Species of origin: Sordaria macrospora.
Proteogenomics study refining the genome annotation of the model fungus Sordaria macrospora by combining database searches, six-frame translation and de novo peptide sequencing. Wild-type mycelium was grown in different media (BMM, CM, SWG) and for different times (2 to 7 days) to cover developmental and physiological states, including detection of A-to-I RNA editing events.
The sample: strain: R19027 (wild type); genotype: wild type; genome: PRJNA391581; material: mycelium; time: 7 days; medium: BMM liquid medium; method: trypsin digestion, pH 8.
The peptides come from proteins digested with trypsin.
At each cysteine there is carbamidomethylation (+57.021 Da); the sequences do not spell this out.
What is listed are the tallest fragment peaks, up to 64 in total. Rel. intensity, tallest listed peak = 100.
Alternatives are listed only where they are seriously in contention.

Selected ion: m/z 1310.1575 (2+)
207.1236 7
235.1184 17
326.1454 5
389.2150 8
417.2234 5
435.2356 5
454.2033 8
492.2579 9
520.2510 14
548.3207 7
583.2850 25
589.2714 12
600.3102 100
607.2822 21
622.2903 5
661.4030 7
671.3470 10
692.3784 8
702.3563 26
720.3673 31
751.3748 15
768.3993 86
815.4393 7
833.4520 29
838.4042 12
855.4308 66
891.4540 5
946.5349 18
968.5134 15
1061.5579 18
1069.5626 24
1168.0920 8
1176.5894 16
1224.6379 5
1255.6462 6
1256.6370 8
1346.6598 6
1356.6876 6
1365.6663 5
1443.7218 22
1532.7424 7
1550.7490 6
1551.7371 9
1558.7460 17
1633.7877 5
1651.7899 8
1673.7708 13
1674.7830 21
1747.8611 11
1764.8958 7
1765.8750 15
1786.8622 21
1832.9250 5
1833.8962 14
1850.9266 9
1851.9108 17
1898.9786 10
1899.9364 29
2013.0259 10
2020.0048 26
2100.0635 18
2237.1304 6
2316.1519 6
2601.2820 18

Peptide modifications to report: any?
The answer is no.

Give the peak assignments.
{"y3 +NQK": 389.2150, "y5 +PN": 600.3102, "y6 +A": 671.3470, "y7 +P": 768.3993, "y8 +S": 855.4308, "y9 +L": 968.5134, "y10 +T": 1069.5626, "y11 +W": 1255.6462, "y12 +T": 1356.6876, "y13 +S": 1443.7218, "y14 +D": 1558.7460, "y15 +D": 1673.7708, "y16 +L": 1786.8622, "y17 +L": 1899.9364, "y18 +I": 2013.0259, "y19 +S": 2100.0635, "y20 +H": 2237.1304, "b5": 520.2510, "b6 +S": 607.2822, "b7 +I": 720.3673, "b8 +L": 833.4520, "b9 +L": 946.5349, "b10 +D": 1061.5579, "b11 +D": 1176.5894, "b14 +STW": 1550.7490, "b15 +T": 1651.7899, "b17 +LS": 1851.9108, "b19 +PA": 2020.0048, "y5-NH3": 583.2850, "y7-NH3": 751.3748, "y8-NH3": 838.4042, "y21-H2O": 2316.1519, "b6-H2O": 589.2714, "b7-H2O": 702.3563, "b8-H2O": 815.4393, "b13-H2O": 1346.6598, "b14-H2O": 1532.7424, "b15-H2O": 1633.7877, "b17-H2O": 1833.8962, "a5": 492.2579, "internal PH-CO": 207.1236, "internal PH": 235.1184, "internal PNN": 326.1454, "internal LPHS": 435.2356, "internal PNNQ": 454.2033, "internal PHSIL": 548.3207, "internal PAPNNQ": 622.2903, "internal PHSILL": 661.4030, "y15 13C": 1674.7830}

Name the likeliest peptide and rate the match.
GDLPHSILLDDSTWTLSPAPNNQK
Conf.: 99%

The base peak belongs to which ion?
You are looking at y5 at m/z 600.3102, which corresponds to the last 5 residues (PNNQK), charge 1+.

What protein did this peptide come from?
Nuclear movement protein nudC (SMACR_05775, A0A8S8ZL94), residues 77 to 100.

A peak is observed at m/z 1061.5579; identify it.
The ion observed at m/z 1061.5579 is b10. It represents the first 10 residues (GDLPHSILLD), charge 1+.

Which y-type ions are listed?
y3, y5, y6, y7, y8, y9, y10, y11, y12, y13, y14, y15, y16, y17, y18, y19 and y20.